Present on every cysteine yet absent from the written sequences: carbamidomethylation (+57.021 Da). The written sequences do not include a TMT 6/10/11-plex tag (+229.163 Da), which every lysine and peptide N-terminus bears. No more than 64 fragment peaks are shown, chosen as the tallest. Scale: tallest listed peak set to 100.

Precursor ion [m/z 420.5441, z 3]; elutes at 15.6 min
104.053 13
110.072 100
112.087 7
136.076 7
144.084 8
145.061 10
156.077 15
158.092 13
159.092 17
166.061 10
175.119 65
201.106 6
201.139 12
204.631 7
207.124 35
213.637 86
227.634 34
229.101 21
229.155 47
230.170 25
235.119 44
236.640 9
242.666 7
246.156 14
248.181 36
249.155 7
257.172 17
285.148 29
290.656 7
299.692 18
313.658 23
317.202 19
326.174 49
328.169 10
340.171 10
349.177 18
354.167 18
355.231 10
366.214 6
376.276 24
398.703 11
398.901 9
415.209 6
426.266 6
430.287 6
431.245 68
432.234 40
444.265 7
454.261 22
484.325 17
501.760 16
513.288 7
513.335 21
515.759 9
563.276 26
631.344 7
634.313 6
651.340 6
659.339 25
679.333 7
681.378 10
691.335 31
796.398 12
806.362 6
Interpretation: SHN[Deamidated]GAMWAR (confidence 99%)
Mods: deamidation on N3; Calculated mass: 1258.6080 Da; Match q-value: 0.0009; Protein: Rhodanese-like domain-containing protein (DQK91_13555, A0A6P1ZDV7); Protein positions: 139-147; Order not shown by the fragments: none
Peaks accounted for:
immonium H 110.07
y(1)+ 175.12
y(3)+ 432.23
b(2)++ 227.63
y(6)+ 691.34
b(3)++ 285.15
y(4)+ 563.28
intact tag 230.17
b(4)++ 313.66
b(2)+ 454.26
b(1)+ 317.20
b(5)++ 349.18
immonium W 159.09
y(2)+ 246.16
immonium M 104.05
y(1)-NH3+ 158.09
b(5)-H2O++ 340.17
b(5)-H2O+ 679.33
immonium R-NH3 112.09
y(3)-NH3+ 415.21
y(7)+ 806.36
y(5)+ 634.31
a(2)+ 426.27

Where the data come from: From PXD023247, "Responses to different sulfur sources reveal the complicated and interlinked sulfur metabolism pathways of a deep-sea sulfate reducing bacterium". The specimen is from Oceanidesulfovibrio marinus. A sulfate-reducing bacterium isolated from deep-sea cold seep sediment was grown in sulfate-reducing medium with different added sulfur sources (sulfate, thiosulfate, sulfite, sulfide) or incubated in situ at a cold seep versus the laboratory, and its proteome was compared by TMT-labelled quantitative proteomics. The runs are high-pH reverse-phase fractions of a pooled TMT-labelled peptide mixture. Conditions of this sample: run type: fraction series; strain: CS1; material: cells. The peptides come from proteins digested with trypsin. Instrument: Q Exactive Plus; fragmentation: HCD.